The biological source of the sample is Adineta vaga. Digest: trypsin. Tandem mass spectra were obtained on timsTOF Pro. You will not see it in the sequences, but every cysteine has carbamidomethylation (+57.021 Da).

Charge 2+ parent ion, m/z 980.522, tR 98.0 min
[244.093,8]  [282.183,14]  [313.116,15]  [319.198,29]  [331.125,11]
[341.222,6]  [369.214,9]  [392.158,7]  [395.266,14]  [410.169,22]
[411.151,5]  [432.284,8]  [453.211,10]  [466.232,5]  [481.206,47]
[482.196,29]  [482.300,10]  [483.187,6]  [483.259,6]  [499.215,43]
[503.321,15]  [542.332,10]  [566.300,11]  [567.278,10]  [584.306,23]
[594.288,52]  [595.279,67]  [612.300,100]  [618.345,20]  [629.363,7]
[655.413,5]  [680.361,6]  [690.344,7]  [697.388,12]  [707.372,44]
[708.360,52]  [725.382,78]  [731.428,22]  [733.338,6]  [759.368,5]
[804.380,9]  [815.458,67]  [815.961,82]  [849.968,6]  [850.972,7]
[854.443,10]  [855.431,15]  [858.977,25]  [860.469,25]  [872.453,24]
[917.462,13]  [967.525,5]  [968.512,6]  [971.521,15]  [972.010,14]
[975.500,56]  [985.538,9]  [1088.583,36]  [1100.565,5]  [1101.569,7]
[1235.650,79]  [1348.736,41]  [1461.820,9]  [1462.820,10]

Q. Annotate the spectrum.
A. 319.198 = y3 +ATK, 432.284 = y4 +I, 503.321 = y5 +A, 618.345 = y6 +D, 731.428 = y7 +I, 860.469 = y8 +E, 975.500 = y9 +D, 1088.583 = y10 +I, 1235.650 = y11 +F, 1348.736 = y12 +I, 1461.820 = y13 +I, 815.458 = y15 2+ +PA, 858.977 = y16 2+ +S, 244.093 = b2 +EN, 331.125 = b3 +S, 499.215 = b5 +PA, 612.300 = b6 +I, 725.382 = b7 +I, 872.453 = b8 +F, 985.538 = b9 +I, 1100.565 = b10 +D, 849.968 = y16-H2O 2+, 313.116 = b3-H2O, 410.169 = b4-H2O, 411.151 = b4-NH3, 481.206 = b5-H2O, 594.288 = b6-H2O, 595.279 = b6-NH3, 707.372 = b7-H2O, 708.360 = b7-NH3, 854.443 = b8-H2O, 855.431 = b8-NH3, 967.525 = b9-H2O, 968.512 = b9-NH3, 584.306 = a6, 697.388 = a7, 971.521 = parent-H2O 2+, 972.010 = parent-NH3 2+, 282.183 = int PAI, 369.214 = int SPAI, 395.266 = int PAII, 542.332 = int PAIIF, 815.961 = y15 2+ iso1, 1101.569 = b10 iso1, 1462.820 = y13 iso1

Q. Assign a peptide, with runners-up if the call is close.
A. ENSPAIIFIDEIDAIATK (0.99)

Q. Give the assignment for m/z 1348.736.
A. The ion observed at m/z 1348.736 is y12. It represents the last 12 residues (IFIDEIDAIATK), charge 1+.